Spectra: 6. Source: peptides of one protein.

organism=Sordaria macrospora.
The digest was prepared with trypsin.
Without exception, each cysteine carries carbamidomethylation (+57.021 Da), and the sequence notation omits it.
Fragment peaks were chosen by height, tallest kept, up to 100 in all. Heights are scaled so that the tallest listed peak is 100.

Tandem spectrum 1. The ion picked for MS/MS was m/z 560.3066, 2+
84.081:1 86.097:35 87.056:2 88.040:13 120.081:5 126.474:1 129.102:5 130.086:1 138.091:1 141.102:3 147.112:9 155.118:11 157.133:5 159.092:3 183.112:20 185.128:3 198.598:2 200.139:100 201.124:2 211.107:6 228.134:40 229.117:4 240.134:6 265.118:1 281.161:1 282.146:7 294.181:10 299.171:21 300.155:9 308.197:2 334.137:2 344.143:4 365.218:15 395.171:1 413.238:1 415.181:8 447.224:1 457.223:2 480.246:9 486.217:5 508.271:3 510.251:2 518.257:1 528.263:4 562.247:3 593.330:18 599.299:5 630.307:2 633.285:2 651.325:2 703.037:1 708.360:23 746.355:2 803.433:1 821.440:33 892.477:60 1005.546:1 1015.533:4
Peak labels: imm K-NH3 84.081; imm L/I 86.097; a1 87.056; imm D 88.040; imm F 120.081; y1-H2O 129.102; y1-NH3 130.086; y1 147.112; int(LA-CO) 157.133; int(LA) 185.128; a2 200.139; int(LD-CO) 201.124; b2-NH3 211.107; b2 228.134; int(LD) 229.117; b3-H2O 281.161; b3-NH3 282.146; y2 294.181; b3 299.171; int(ALD) 300.155; int(DAF) 334.137; int(DLD) 344.143; y3 365.218; int(LALD) 413.238; int(DLDA) 415.181; int(LDAF) 447.224; y4 480.246; b5-NH3 510.251; y5 593.330; y6 708.360; y7-H2O 803.433; y7 821.440; y8 892.477
Match: NLALDLDAFK - 99%

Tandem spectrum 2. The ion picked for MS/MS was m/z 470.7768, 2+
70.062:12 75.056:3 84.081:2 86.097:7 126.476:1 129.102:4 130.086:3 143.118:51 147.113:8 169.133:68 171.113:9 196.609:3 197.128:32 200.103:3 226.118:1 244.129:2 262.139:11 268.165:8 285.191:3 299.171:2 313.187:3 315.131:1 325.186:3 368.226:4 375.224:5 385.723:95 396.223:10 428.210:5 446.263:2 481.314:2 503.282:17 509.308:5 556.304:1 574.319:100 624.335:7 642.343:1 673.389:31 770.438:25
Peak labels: imm K-NH3 84.081; imm L/I 86.097; y1-H2O 129.102; y1-NH3 130.086; a2 143.118; y1 147.113; int(PV-CO) 169.133; b2 171.113; int(PV) 197.128; int(AGA) 200.103; y2-H2O 244.129; y2 262.139; b3 268.165; int(VAGA) 299.171; int(AGAI) 313.187; int(PVAG) 325.186; y3 375.224; y8²⁺ 385.723; int(PVAGA) 396.223; y4 446.263; y5 503.282; int(PVAGAI) 509.308; y6-H2O 556.304; y6 574.319; y7 673.389; y8 770.438
Match: GIPVAGAIDK - 99%

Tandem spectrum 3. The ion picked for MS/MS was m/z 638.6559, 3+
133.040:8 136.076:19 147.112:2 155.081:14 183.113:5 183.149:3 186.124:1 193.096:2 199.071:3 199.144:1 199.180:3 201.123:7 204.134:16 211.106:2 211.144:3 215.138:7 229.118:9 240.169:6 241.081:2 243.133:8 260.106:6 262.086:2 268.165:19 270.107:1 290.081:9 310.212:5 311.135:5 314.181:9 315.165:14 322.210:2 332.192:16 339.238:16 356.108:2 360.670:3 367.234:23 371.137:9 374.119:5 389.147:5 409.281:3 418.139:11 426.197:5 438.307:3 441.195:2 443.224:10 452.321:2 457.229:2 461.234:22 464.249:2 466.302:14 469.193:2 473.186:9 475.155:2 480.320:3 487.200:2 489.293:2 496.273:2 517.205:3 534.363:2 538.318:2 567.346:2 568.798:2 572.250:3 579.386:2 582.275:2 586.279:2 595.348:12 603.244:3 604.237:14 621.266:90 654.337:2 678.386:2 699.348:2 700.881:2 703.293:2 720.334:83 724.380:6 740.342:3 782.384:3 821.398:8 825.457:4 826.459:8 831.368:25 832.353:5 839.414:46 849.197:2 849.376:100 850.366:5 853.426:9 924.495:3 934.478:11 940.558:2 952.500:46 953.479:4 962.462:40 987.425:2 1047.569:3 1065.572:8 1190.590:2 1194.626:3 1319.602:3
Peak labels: y1 147.112; b2 155.081; int(PL-CO) 183.149; y2-H2O 186.124; int(VV) 199.144; int(VE-CO) 201.123; y2 204.134; int(VE-H2O) 211.106; int(PL) 211.144; int(LE-CO) 215.138; int(VE) 229.118; a3 240.169; int(LE) 243.133; int(VC) 260.106; int(CE-CO) 262.086; b3 268.165; int(CE) 290.081; int(PLV) 310.212; y5²⁺ 311.135; y3-H2O 314.181; y3-NH3 315.165; y3 332.192; a4 339.238; int(EED-H2O) 356.108; y6²⁺ 360.670; b4 367.234; int(EVC-H2O) 371.137; int(EED) 374.119; int(EVC) 389.147; int(PLVV) 409.281; int(CEQ) 418.139; a5 438.307; y4-H2O 443.224; int(VVEE) 457.229; y4 461.234; b5 466.302; int(VEED) 473.186; int(EEDL) 487.200; int(VCEQ) 517.205; a6 567.346; b6 595.348; y5-NH3 604.237; y5 621.266; y6 720.334; b7 724.380; b8-H2O 821.398; y7-H2O 831.368; y7-NH3 832.353; b8 839.414; y7 849.376; b9-H2O 934.478; b9 952.500; y8 962.462; b10-H2O 1047.569; b10 1065.572; b11 1194.626; y11 1319.602
Match: GPLVVEEDLLEVCEQGK - 99%

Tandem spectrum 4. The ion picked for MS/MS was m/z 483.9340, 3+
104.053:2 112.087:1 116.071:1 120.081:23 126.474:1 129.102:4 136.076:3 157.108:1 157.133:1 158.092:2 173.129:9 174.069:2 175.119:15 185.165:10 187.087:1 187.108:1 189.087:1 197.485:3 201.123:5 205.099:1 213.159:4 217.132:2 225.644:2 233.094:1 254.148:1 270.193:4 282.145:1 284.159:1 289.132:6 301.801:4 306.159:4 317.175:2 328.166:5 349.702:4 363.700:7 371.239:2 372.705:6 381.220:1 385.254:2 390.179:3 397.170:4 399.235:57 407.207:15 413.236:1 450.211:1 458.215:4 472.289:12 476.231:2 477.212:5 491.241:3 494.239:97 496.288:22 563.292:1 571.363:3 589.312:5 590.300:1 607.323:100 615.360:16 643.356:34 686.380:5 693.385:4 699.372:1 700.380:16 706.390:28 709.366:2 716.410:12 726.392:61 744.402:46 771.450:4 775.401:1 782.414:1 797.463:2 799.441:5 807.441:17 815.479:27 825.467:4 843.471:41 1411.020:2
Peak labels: imm M 104.053; imm R-NH3 112.087; imm F 120.081; y1-H2O 157.108; y1-NH3 158.092; int(TV-CO) 173.129; y1 175.119; int(VI-CO) 185.165; int(ST) 189.087; int(TV) 201.123; int(TM-CO) 205.099; int(VI) 213.159; int(TM) 233.094; b2 270.193; y2-NH3 289.132; y2 306.159; b6-H2O²⁺ 363.700; a3 371.239; b6²⁺ 372.705; b3-H2O 381.220; y3-NH3 390.179; b3 399.235; y3 407.207; b7-H2O²⁺ 413.236; y4-H2O 476.231; y4-NH3 477.212; y4 494.239; b4 496.288; y5-H2O 589.312; y5-NH3 590.300; y5 607.323; a5 615.360; b5 643.356; y6 706.390; a6 716.410; b6-H2O 726.392; b6 744.402; y7 807.441; a7 815.479; b7-H2O 825.467; b7 843.471
Match: RLEPFTVISTMR - 99%

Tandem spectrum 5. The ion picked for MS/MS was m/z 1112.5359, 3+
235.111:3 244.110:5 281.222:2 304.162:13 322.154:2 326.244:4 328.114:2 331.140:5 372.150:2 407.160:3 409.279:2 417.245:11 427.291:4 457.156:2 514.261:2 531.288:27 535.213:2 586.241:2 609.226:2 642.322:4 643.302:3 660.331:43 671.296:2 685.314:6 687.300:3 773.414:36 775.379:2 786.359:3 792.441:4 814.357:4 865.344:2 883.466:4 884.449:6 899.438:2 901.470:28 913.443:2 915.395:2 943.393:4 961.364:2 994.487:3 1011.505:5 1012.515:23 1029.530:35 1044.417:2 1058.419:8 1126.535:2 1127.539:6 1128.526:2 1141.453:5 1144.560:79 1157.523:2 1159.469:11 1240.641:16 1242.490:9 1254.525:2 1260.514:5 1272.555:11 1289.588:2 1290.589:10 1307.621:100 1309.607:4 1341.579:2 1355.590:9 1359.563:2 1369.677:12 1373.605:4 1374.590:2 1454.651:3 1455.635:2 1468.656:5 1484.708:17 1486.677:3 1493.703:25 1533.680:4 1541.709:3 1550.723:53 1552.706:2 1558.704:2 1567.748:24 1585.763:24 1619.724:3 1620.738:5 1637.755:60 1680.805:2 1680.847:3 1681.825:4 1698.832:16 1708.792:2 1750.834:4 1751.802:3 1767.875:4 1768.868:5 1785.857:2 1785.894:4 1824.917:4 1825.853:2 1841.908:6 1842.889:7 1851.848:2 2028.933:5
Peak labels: y2 304.162; y5-NH3²⁺ 322.154; b3 326.244; int(SGW) 331.140; int(DQQ) 372.150; b4-H2O 409.279; y3 417.245; b4 427.291; y4-NH3 514.261; y4 531.288; int(YDQQ) 535.213; int(PHMGY) 586.241; y5-H2O 642.322; y5-NH3 643.302; y5 660.331; int(PHMGYV) 685.314; y6 773.414; b7 792.441; y7-H2O 883.466; y7-NH3 884.449; y7 901.470; y8 1029.530; y9-NH3 1127.539; y9 1144.560; b11 1240.641; y10-NH3 1290.589; y10 1307.621; b12 1369.677; b13 1484.708; y11 1493.703; y12-NH3 1533.680; y12 1550.723; b14-H2O 1567.748; b14 1585.763; y13-NH3 1620.738; y13 1637.755; b15 1698.832; y14 1750.834; b16-H2O 1767.875; b16-H2O+i 1768.868; b16 1785.857; b17 1842.889
Match: VLLTPHMGYVEEDTLSGWYDQQIENLER - 99%

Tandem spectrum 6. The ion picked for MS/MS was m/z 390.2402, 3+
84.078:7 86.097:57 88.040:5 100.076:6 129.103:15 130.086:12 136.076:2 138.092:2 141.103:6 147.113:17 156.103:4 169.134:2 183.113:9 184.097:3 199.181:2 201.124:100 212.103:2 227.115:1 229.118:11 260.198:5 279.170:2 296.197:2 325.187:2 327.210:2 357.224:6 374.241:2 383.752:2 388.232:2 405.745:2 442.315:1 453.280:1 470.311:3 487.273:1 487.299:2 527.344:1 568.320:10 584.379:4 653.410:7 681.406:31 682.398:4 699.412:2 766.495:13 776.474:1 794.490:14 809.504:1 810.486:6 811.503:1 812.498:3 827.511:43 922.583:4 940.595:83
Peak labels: imm L/I 86.097; a1 88.040; y1-H2O 129.103; y1-NH3 130.086; y1 147.113; a2 201.124; int(PN) 212.103; b2 229.118; y2 260.198; int(LPN) 325.187; int(ISR) 357.224; y3 374.241; y7-NH3²⁺ 405.745; y4-H2O 453.280; int(LISR) 470.311; y9²⁺ 527.344; y5 584.379; y7-H2O 809.504; y7-NH3 810.486; y7 827.511; y8-H2O 922.583; y8 940.595
Match: DLISRLPNLK - 99%

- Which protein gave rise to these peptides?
  D-3-phosphoglycerate dehydrogenase (SMACR_01573, A0A8S9A2F5).

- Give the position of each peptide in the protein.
  RLEPFTVISTMR (79-90), DLISRLPNLK (98-107), NLALDLDAFK (116-125), GIPVAGAIDK (128-137), GPLVVEEDLLEVCEQGK (294-310), VLLTPHMGYVEEDTLSGWYDQQIENLER (343-370).

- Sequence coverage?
  Residue count: 87 covered of 382 total (23%).